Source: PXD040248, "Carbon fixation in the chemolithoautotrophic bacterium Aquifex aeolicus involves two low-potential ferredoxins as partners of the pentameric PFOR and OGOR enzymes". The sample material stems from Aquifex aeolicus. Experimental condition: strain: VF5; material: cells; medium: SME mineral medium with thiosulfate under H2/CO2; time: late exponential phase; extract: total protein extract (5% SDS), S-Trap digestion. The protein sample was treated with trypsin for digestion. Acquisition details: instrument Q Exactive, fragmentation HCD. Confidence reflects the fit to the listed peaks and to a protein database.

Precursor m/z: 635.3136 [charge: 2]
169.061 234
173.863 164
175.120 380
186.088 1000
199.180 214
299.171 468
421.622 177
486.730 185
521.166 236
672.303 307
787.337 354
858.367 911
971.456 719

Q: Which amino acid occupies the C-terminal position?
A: R = arginine.

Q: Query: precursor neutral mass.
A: Using (m/z − 1.00728) × 2, the mass is 1268.613 Da.

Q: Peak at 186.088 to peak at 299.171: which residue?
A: The distance between the peaks is 113.083, which fits the residue mass of leucine or isoleucine (L/I), 113.084.

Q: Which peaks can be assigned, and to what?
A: 175.120 = y1, 672.303 = y6, 787.337 = y7, 858.367 = y8, 971.456 = y9, 186.088 = b2, 299.171 = b3, 169.061 = b2-NH3

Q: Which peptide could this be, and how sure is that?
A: GQIIADGHSTDR 0.99

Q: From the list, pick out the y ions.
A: y1, y6, y7, y8 and y9.